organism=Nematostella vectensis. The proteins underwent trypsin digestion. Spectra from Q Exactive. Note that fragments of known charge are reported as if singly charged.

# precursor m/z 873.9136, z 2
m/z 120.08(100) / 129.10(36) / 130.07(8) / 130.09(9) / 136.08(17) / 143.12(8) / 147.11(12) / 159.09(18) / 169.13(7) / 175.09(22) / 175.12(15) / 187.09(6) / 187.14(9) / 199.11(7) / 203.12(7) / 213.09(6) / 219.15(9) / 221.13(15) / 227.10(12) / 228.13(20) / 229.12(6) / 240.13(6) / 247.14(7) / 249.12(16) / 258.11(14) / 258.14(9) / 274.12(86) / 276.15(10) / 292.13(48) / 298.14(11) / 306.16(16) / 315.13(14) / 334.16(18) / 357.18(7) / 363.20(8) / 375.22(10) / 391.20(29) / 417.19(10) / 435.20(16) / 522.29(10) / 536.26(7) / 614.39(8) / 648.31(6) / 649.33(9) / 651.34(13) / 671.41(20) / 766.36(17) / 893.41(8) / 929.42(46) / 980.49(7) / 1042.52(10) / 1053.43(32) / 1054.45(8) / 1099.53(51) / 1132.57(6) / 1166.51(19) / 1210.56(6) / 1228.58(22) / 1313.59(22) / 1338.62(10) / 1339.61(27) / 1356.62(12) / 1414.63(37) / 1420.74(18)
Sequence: [+43.0058]-TFVQEGIYDEFVEK, 0.85
Mods: carbamylation on the N-terminus
Calculated mass: 1745.8148 Da
Intensity explained: 61%
Species: Nematostella vectensis
Order not shown by the fragments: T1-F2
Interpreted peaks: 147.11 = y1+ | 276.15 = y2+ | 375.22 = y3+ | 522.29 = y4+ | 651.34 = y5+ | 766.36 = y6+ | 929.42 = y7+ | 1042.52 = y8+ | 1099.53 = y9+ | 1228.58 = y10+ | 1356.62 = y11+ | 292.13 = b2+ | 391.20 = b3+ | 648.31 = b5+ | 129.10 = y1-H2O+ | 130.09 = y1-NH3+ | 258.14 = y2-H2O+ | 1210.56 = y10-H2O+ | 1338.62 = y11-H2O+ | 1339.61 = y11-NH3+ | 274.12 = b2-H2O+ | 363.20 = a3+ | 219.15 = int FV-CO | 228.13 = int VQ | 229.12 = int VE | 247.14 = int FV | 258.11 = int QE | 315.13 = int QEG | 357.18 = int VQE | 120.08 = imm. F | 136.08 = imm. Y